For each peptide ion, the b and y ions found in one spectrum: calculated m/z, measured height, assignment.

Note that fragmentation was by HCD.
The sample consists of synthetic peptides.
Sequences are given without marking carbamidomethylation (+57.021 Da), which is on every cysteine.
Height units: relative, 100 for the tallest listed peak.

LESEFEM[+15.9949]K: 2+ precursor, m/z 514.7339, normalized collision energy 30
147.113; 18 "y1"
243.134; 63 "b2"
294.148; 17 "y2"
330.166; 5 "b3"
423.191; 6 "y3"
570.259; 23 "y4"
699.302; 7 "y5"
786.334; 100 "y6"
915.376; 23 "y7"

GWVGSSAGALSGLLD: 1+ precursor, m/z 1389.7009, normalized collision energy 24
617.350; 18 "y6"
745.409; 28 "y8"
773.358; 35 "b9"
886.442; 68 "b10"
973.474; 29 "b11"
1143.579; 80 "b13"
1256.663; 100 "b14"

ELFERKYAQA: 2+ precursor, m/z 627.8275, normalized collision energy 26
218.114; 65 "y2"
243.134; 62 "b2"
289.151; 25 "y3"
390.202; 10 "b3"
433.230; 8 "y7 2+"
452.214; 10 "y4"
483.756; 8 "b7 2+"
506.764; 82 "y8 2+"
519.274; 25 "b8 2+"
563.306; 75 "y9 2+"
580.309; 11 "y5"
583.304; 92 "b9 2+"
675.346; 14 "b5"
736.410; 34 "y6"
803.441; 40 "b6"
865.453; 35 "y7"
966.504; 73 "b7"
1012.521; 89 "y8"
1037.542; 100 "b8"

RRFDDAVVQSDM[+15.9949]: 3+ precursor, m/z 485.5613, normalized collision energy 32
166.053; 100 "y1"
281.080; 23 "y2"
288.156; 24 "b4 2+"
345.670; 66 "b5 2+"
368.112; 6 "y3"
381.188; 41 "b6 2+"
430.722; 94 "b7 2+"
480.257; 78 "b8 2+"
544.286; 67 "b9 2+"
575.305; 9 "b4"
587.802; 19 "b10 2+"
645.315; 81 "b11 2+"
690.332; 7 "b5"
761.369; 6 "b6"
860.437; 10 "b7"
959.506; 5 "b8"

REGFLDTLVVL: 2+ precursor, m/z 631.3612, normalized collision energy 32
132.102; 6 "y1"
231.170; 39 "y2"
359.680; 2 "b6 2+"
410.203; 11 "b7 2+"
466.745; 9 "b8 2+"
490.241; 2 "b4"
516.280; 2 "b9 2+"
603.325; 2 "b5"
718.352; 15 "b6"
819.400; 43 "b7"
932.484; 94 "b8"
1031.552; 100 "b9"
1130.620; 10 "b10"